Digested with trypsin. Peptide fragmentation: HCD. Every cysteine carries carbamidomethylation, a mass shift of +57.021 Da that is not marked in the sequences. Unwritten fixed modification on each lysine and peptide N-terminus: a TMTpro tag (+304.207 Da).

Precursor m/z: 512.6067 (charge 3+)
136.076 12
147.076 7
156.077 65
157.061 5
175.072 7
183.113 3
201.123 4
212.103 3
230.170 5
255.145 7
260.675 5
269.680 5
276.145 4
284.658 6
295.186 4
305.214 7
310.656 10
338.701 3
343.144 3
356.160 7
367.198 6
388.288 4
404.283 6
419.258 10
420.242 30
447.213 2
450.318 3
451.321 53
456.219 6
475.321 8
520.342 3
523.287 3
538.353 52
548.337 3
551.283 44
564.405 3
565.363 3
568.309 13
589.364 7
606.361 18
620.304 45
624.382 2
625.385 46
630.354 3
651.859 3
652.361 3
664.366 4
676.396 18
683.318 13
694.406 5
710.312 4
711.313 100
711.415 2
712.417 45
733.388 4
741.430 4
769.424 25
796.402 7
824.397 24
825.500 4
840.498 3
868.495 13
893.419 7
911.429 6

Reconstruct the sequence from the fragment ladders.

Neutral precursor mass: 1534.798 Da, from m/z 512.6067 at charge 3+.

y series read C-terminus first; origin at water plus a proton (19.018):
y1 451.321: +432.303 = K(+304.21)
y2 538.353: +87.032 = S
y3 625.385: +87.032 = S
y4 712.417: +87.032 = S
y5 825.500: +113.083 = L/I
Last y ion to whole peptide (MH+): 710.31 = a gap of unknown composition

b ions read from the N-terminal end; the starting point is a proton (1.007):
b1 420.242: +419.235 = D with the terminal +304.21
b2 551.283: +131.041 = M
b3 711.313: +160.030 = C(+57.02)
b4 824.397: +113.084 = L/I
b5 911.429: +87.032 = S
Going from the last b ion to the whole peptide (MH+ minus water): 606.37 = a gap of unknown composition

The spectrum is assigned to DMCLSSSK, calculated mass 1534.798 Da. Caveat: nothing in these steps tells L from I.

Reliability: 99%
Peak assignments: 451.32: y1 | 538.35: y2 | 269.68: y2^2 | 625.39: y3 | 712.42: y4 | 825.50: y5 | 420.24: b1 | 551.28: b2 | 711.31: b3 | 824.40: b4 | 911.43: b5 | 520.34: y2-H2O | 260.68: y2-H2O^2 | 694.41: y4-H2O | 893.42: b5-H2O | 523.29: a2 | 683.32: a3 | 796.40: a4 | 147.08: int. SS-CO | 157.06: int. SS-H2O | 175.07: int. SS | 183.11: int. LS-H2O | 201.12: int. LS | 305.21: whole tag